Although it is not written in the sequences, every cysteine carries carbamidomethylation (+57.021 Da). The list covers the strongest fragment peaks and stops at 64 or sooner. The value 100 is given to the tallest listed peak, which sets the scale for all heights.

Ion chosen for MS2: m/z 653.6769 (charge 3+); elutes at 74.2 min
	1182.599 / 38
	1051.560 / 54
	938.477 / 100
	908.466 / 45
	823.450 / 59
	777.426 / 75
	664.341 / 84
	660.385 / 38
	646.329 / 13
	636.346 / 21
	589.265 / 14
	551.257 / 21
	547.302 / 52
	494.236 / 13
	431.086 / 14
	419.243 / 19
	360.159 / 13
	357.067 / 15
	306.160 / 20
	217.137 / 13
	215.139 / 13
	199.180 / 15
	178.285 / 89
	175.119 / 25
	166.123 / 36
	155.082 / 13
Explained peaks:
175.119 y1
306.160 y2
419.243 y3
547.302 y4
660.385 y5
823.450 y6
938.477 y7
1051.560 y8
1182.599 y9
494.236 b5
551.257 b6
664.341 b7
777.426 b8
908.466 b9
646.329 b7-H2O
636.346 a7
360.159 int MID
ID: EHGGIGLIMIDYLQLMR - 99%
Intensity explained: 76%; Bonds covered: 12 of 16; From protein: Replicative DNA helicase DnaB (dnaB, Q8X5V3); Position in protein: 333-349; Organism: Escherichia coli; Order taken from the database: E1-I5

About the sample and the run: Source organism: Escherichia coli. Sample conditions: run type: fraction series; strain: K12; material: affinity pull-down eluate from cell lysate; genotype: SPA-tagged yacL; treatment: anti-FLAG pull-down, bait YacL; extract: sulfo-SDA crosslinked tryptic peptides, peptide size exclusion fraction; fraction: SEC fraction 07. Protein cleavage by trypsin. Source instrument: Orbitrap Fusion Lumos.